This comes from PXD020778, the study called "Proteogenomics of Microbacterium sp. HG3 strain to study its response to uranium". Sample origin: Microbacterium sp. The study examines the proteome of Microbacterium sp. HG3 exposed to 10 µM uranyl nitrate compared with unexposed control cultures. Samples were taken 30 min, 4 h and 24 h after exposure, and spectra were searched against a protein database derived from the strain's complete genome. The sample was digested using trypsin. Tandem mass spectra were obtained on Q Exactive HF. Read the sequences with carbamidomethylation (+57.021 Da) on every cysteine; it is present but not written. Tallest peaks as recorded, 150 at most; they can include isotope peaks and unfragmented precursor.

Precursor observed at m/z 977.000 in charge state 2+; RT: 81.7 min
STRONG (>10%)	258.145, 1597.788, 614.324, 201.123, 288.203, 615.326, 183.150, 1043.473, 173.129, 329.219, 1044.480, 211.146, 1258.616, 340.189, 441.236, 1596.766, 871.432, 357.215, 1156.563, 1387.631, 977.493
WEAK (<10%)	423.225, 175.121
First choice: SLGVPIETIGDAADPNDLR
Conf.: 99%
Molecular formula: C83H137N23O31
Calculated mass: 1951.9851 Da
Explained intensity: 82%
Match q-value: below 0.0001
Neutral mass: 1951.985 Da
Order not shown by the fragments: S1-L2, P5-T8, G10-D11, A12-D14, P15-D17
Annotation: 173.129 -> a2 | 175.121 -> y1 | 183.150 -> PI-CO internal | 201.123 -> b2 | 211.146 -> PI internal | 258.145 -> b3 | 288.203 -> y2 | 329.219 -> a4 | 340.189 -> PIE internal | 357.215 -> b4 | 441.236 -> PIET internal | 614.324 -> y5 | 615.326 -> y5 M+1 | 871.432 -> y8 | 1043.473 -> y10 | 1044.480 -> y10 M+1 | 1156.563 -> y11 | 1596.766 -> y15